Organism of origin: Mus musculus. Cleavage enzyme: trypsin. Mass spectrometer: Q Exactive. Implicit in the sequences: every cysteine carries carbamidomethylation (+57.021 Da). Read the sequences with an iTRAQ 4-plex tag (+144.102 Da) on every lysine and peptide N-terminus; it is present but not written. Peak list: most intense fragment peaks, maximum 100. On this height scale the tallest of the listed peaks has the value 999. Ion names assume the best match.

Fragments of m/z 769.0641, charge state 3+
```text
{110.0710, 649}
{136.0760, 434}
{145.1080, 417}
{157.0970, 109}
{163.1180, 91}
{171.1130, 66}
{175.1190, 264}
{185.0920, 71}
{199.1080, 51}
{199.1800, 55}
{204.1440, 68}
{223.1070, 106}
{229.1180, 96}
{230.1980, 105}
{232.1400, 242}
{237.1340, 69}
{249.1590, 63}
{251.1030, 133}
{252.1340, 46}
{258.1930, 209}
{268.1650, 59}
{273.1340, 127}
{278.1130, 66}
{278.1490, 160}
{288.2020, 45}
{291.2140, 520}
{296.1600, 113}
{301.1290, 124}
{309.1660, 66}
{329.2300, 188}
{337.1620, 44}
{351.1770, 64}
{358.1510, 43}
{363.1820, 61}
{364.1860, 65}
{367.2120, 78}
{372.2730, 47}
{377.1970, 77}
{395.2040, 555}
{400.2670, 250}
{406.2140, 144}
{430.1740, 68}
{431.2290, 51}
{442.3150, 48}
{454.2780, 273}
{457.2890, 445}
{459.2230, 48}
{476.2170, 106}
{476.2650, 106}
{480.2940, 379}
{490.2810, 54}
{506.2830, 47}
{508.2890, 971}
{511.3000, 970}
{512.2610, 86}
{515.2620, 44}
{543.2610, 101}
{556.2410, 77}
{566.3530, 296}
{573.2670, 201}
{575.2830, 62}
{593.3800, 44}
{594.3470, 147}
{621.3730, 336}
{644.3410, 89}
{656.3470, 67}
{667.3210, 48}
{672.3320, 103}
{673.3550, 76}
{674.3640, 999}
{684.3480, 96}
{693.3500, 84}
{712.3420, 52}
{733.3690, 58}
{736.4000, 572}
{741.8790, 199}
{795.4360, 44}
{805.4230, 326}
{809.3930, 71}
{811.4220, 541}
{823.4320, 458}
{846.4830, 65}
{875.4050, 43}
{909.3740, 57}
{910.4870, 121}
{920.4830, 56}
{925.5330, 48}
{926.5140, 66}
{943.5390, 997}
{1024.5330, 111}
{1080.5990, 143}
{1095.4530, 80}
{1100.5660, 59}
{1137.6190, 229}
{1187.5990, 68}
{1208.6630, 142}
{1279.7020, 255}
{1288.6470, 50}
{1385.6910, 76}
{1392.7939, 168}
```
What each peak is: y1 +K 291.2140, y2 +Y 454.2780, y3 +G 511.3000, y4 +Y 674.3640, y5 +H 811.4220, y5^2+ 406.2140, y6 +V 910.4870, y7 +N 1024.5330, y8 +Y 1187.5990, y9 +T 1288.6470, y10 +P 1385.6910, y10^2+ 693.3500, y11^2+ +P 741.8790, b1 +S 232.1400, b2 +Y 395.2040, b3 +L 508.2890, b4 +I 621.3730, b5 +D 736.4000, b6 +S 823.4320, b7 +P 920.4830, y10-H2O^2+ 684.3480, y11-NH3^2+ 733.3690, b2-H2O 377.1970, b3-H2O 490.2810, b6-H2O 805.4230, b9-H2O 1100.5660, a1 204.1440, a2 367.2120, a3 480.2940, a4 593.3800, a6 795.4360, internal-SP-CO 157.0970, internal-PT-CO 171.1130, internal-SP 185.0920, internal-PT 199.1080, internal-ID 229.1180, internal-VH 237.1340, internal-HY-CO 273.1340, internal-YN 278.1130, internal-PPT-H2O 278.1490, internal-PPT 296.1600, internal-HY 301.1290, internal-NVH 351.1770, internal-HYG 358.1510, internal-PPTY 459.2230, internal-PTYN 476.2170, internal-PPTYN 573.2670, internal-PTYNV 575.2830, internal-PPTYNV 672.3320, internal-PTYNVH 712.3420, immonium H 110.0710, immonium Y 136.0760, cleaved tag 145.1080
Best match: SYLIDSPPTYNVHYGYK 99%
Molecular formula: C103[13C]6H157N23[15N]2O30
Precursor mass error: +1.5 ppm
Taxon: Mus musculus